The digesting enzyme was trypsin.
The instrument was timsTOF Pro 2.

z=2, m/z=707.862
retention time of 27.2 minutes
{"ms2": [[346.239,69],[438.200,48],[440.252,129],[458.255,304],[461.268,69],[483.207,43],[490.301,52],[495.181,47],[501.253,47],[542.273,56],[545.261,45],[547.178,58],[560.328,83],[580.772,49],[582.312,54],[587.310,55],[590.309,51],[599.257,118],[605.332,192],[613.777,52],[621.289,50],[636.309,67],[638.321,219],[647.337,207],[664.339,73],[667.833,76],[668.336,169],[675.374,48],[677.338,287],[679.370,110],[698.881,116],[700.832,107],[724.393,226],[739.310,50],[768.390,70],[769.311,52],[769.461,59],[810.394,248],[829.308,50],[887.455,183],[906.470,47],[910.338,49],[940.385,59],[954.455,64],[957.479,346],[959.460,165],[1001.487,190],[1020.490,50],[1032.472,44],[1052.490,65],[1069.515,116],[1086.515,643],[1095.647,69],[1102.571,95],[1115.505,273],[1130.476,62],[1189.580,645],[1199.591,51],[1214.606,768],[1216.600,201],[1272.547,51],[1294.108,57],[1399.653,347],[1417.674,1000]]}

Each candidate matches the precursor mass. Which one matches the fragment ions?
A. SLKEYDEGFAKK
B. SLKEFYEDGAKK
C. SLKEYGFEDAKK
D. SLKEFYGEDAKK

D
b and y ions matched to peaks: 7 for A, 10 for B, 9 for C and 13 for D.

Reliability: high
Fragment matches:
y(3): 346.239
y(4): 461.268
y(5): 590.309
y(6): 647.337
y(7): 810.394
y(8): 957.479
y(9): 1086.515
y(10): 1214.606
y(11)^2: 664.339
b(4): 458.255
b(5): 605.332
b(6): 768.390
b(8): 954.455
b(4)-H2O: 440.252
b(5)-H2O: 587.310